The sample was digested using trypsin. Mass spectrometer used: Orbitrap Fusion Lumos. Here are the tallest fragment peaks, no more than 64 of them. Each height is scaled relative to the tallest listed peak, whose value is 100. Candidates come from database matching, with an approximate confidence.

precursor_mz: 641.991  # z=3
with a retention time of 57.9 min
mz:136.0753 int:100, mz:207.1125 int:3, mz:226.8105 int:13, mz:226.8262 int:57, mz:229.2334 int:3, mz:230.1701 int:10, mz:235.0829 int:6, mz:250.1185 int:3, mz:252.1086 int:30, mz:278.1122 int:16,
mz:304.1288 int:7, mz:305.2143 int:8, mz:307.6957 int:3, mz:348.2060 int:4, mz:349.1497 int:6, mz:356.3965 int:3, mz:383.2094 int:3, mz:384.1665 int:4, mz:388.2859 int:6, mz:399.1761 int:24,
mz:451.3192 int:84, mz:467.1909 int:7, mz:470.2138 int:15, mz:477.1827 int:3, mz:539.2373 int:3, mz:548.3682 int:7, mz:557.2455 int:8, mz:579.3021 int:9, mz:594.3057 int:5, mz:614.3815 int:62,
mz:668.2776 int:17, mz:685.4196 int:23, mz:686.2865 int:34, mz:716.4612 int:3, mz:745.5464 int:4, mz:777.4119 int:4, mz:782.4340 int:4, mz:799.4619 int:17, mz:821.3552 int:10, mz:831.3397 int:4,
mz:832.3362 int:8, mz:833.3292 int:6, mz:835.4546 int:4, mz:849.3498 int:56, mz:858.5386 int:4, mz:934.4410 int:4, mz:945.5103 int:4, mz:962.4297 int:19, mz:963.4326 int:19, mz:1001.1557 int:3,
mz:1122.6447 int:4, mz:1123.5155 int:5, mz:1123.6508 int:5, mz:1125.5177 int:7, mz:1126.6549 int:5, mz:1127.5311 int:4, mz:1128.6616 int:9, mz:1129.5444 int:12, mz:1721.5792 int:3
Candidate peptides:
  NHFASEYIYNAYK[TMTpro] - 0.99
Share of listed intensity explained: 71%; Bond coverage: 11 of 12; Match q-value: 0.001; Observed mass: 1922.951 Da
Matched peaks: imm(Y) = 136.0753 | y1 = 451.3192 | y2 = 614.3815 | b7 = 849.3498 | b6 = 686.2865 | b2 = 252.1086 | b3 = 399.1761 | y3 = 685.4196 | b8 iso1 = 963.4326 | b8 = 962.4297 | y4 = 799.4619 | b6-H2O = 668.2776 | internal YN = 278.1122 | b4 = 470.2138 | a7 = 821.3552 | b5 = 557.2455 | tag ion = 305.2143 | b2-NH3 = 235.0829 | internal YNA = 349.1497 | y4-NH3 = 782.4340 | a8 = 934.4410 | b7-H2O = 831.3397 | y2^2 = 307.6957 | internal YN-CO = 250.1185 | b5-H2O = 539.2373